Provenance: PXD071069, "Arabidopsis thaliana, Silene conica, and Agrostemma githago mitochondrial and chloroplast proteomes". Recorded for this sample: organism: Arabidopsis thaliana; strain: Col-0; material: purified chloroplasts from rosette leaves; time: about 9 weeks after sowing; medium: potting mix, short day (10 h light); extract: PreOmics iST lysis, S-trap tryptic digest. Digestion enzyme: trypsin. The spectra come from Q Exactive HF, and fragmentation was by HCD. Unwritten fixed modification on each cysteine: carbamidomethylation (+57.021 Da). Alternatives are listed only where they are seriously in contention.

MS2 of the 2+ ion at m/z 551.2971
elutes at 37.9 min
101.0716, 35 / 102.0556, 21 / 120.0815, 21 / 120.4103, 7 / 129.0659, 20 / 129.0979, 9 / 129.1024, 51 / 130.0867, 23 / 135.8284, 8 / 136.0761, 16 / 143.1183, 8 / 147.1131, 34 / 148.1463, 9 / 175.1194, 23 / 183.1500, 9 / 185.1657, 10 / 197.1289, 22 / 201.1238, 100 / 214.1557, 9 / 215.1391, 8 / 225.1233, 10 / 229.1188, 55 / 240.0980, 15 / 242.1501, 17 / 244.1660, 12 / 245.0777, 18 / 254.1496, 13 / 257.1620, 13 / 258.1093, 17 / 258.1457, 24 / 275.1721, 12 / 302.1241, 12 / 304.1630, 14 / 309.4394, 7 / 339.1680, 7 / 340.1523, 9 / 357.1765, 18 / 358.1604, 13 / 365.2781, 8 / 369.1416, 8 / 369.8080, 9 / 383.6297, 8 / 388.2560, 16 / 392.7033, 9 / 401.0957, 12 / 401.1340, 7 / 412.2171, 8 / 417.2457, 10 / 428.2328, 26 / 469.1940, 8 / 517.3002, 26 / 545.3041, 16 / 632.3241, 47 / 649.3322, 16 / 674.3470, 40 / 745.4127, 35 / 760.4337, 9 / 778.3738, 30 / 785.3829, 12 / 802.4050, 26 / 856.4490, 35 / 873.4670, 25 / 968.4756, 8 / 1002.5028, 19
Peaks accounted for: 101.0716 = imm(Q), 102.0556 = imm(E), 129.1024 = y1-18, 130.0867 = y1-17, 147.1131 = y1, 201.1238 = a2, 214.1557 = internal QL-28, 229.1188 = b2, 240.0980 = internal EQ-18, 242.1501 = internal QL, 245.0777 = internal DE, 257.1620 = y2-18, 258.1093 = internal EQ, 258.1457 = y2-17, 275.1721 = y2, 339.1680 = b3-18, 340.1523 = b3-17, 357.1765 = b3, 358.1604 = internal LDE, 388.2560 = y3, 428.2328 = y7-18^2, 517.3002 = y4, 632.3241 = y5, 745.4127 = y6, 856.4490 = y7-17, 873.4670 = y7, 1002.5028 = y8
Suggested sequence: VEQLDELQK - 0.90
Elemental formula: C47H80N12O18
Monoisotopic mass: 1100.5714 Da
Error: +7.5 ppm
Backbone bonds with an ion: 8 of 8
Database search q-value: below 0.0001
Measured neutral mass: 1100.580 Da
Order not shown by the fragments: none